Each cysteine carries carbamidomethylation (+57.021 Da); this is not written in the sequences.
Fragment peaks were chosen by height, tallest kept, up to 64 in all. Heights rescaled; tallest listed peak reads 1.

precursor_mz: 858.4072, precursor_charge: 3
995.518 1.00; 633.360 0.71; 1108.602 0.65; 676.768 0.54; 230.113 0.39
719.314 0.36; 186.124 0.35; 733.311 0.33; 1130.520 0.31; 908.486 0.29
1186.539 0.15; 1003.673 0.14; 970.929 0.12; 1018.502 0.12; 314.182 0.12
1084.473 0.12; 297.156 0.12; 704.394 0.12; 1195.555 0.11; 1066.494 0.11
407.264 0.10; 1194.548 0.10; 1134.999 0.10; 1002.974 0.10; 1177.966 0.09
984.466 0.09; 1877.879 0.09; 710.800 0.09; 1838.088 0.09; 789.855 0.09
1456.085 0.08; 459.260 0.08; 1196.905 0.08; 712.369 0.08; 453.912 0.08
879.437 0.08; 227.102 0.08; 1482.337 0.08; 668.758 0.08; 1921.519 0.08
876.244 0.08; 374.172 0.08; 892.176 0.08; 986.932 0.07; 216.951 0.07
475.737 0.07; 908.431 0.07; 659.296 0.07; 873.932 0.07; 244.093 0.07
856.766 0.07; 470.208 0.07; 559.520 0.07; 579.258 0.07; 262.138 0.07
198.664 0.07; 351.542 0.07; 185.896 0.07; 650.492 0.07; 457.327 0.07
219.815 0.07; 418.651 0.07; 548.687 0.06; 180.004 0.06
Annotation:
- y3, 407.264
- y5, 633.360
- y6, 704.394
- y8, 908.486
- y9, 995.518
- y10, 1108.602
- y19++, 1066.494
- y20++, 1130.520
- y21++, 1194.548
- b2, 186.124
- b3, 314.182
- b12++, 676.768
- b13++, 733.311
- b14++, 789.855
- b18++, 970.929
- b3-NH3, 297.156
- internal-PE, 227.102
- internal-EN, 244.093
- internal-PEF, 374.172
Top hit: GKQQEEENEGSNILSGFAPEFLK with a sodium ion in place of a proton (+21.982 Da); the site is not settled
Probability correct: 40%

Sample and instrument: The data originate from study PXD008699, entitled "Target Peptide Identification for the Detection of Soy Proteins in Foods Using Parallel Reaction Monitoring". organism=Glycine max. Enzyme used for proteolysis: trypsin. Instrument: Q Exactive (fragmentation by HCD).